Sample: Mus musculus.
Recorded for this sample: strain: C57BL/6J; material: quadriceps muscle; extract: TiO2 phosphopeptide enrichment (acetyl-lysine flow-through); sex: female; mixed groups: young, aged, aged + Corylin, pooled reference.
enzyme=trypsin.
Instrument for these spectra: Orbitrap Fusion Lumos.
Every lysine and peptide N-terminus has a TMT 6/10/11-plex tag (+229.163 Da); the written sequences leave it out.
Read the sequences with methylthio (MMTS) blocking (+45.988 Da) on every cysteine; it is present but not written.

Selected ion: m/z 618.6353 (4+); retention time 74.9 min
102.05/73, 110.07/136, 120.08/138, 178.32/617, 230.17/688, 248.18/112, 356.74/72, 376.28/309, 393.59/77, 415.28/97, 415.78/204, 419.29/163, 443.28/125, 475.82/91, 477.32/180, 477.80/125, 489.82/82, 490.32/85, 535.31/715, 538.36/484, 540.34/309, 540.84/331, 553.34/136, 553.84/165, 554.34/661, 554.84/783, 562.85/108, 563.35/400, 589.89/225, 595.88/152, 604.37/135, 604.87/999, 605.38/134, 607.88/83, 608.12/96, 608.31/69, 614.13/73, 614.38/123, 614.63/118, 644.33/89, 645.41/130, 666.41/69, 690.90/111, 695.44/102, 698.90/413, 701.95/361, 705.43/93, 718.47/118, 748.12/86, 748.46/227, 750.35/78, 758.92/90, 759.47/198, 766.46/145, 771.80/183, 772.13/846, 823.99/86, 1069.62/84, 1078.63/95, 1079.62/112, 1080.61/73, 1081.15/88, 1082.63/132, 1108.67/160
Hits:
#1 NVLRLQ(deam)DLVDKLQTK (0.98)
Chemical formula: C102[13C]12H198N25[15N]3O31; Calculated mass: 2470.5091 Da; Mass error: +1.2 ppm; Share of listed intensity explained: 35%; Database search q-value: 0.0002; Source protein: Myosin-4 (Myh4, Q5SX39); Position in protein: 1864-1878
Labelled peaks: 230.17 = tag ion, 356.74 = b4++, 376.28 = y1, 443.28 = b2, 477.32 = y2, 477.80 = b6++, 535.31 = b7++, 538.36 = y5++, 595.88 = y6++, 605.38 = y3, 614.13 = prec-H2O++++, 614.38 = prec-NH3++++, 614.63 = prec-NH3++++ M+1, 645.41 = y7++, 695.44 = b4-NH3, 698.90 = b10++, 701.95 = y8++, 718.47 = y4, 759.47 = y9++, 823.99 = y10++, 1069.62 = b7